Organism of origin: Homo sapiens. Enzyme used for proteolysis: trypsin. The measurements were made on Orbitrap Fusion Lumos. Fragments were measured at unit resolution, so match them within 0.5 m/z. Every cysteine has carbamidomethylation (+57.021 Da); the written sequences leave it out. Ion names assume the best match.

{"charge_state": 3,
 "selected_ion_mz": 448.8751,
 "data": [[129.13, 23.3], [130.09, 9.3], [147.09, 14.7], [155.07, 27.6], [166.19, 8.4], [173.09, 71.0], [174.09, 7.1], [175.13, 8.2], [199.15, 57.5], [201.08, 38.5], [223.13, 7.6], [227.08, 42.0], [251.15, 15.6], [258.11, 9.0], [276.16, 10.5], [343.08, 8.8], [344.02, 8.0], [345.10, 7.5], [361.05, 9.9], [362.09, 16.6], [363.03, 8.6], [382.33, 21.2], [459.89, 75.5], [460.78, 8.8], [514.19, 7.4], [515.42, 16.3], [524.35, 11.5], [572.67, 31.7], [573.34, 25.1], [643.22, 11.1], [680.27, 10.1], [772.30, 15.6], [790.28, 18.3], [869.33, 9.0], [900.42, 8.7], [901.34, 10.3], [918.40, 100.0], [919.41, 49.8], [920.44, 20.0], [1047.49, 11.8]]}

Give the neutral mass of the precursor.
1343.603 Da, found by subtracting 1.00728 from the m/z and multiplying the difference by 3.

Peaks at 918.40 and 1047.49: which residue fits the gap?
The observed gap, 129.09, agrees with the residue mass of glutamate (E), 129.04.

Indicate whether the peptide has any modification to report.
None to report.

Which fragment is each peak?
918.40: y7, 459.89: y7(2+), 173.09: a2, 919.41: y7 13C, 201.08: b2, 572.67: y9(2+), 129.13: y1-18, 382.33: y9(3+), 515.42: y8-18(2+), 147.09: y1, 1047.49: y8, 524.35: y8(2+) or b5, 276.16: y2, 258.11: y2-18, 900.42: y7-18

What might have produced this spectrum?
1. AEPEPMREEEK [0.99]

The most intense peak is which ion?
The peak at m/z 918.40 comes from y7, that is, the last 7 residues (PMREEEK), charge 1+.

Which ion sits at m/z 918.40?
The ion y7 gives the peak at m/z 918.40; it corresponds to the last 7 residues (PMREEEK), charge 1+.

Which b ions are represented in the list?
b2.

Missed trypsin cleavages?
After R7; 1 in total.